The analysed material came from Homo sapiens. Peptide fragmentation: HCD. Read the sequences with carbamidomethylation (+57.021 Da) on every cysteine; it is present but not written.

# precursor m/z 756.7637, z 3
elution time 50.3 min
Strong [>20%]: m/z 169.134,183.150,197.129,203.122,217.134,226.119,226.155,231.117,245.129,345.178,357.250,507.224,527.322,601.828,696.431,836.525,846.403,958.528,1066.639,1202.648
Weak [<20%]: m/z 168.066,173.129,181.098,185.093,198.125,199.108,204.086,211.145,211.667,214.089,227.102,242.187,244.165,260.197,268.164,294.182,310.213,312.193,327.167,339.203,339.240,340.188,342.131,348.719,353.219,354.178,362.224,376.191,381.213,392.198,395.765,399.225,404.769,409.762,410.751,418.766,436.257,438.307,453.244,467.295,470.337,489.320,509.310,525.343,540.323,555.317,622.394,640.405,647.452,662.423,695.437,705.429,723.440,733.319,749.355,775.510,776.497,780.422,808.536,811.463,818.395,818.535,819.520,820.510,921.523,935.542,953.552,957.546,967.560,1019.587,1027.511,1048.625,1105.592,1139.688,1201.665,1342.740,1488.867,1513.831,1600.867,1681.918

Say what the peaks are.
y2 +KL at 260.197 | y3 +P at 357.250 | y4 +I at 470.337 | y6 +PQ[+0.9840] at 696.431 | y6++ at 348.719 | y7 +D at 811.463 | y8 +F at 958.528 | y9 +F at 1105.592 | y10 +P at 1202.648 | y10++ at 601.828 | y13 +PTI at 1513.831 | y14 +S at 1600.867 | y16++ +LK at 921.523 | y18++ +PV at 1019.587 | b2 +VM at 231.117 | b5 +PVL at 540.323 | b9 at 953.552 | b10 +I at 1066.639 | y2-H2O at 242.187 | y3-H2O at 339.240 | b9-H2O at 935.542 | b10-H2O at 1048.625 | a2 at 203.122 | PTI-H2O internal at 294.182 | PVL internal at 310.213 | PTI internal at 312.193 | PQ[+0.9840]I internal at 340.188 | DPQ[+0.9840] internal at 342.131 | PFF internal at 392.198 | SPTI internal at 399.225 | PVLK internal at 438.307 | PFFD internal at 507.224 | PVLKS internal at 525.343 | PVLKSP internal at 622.394 | PFFDPQ[+0.9840] internal at 733.319

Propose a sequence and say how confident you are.
VMPVLKSPTIPFFDPQ[+0.9840]IPKL (prob. 99%)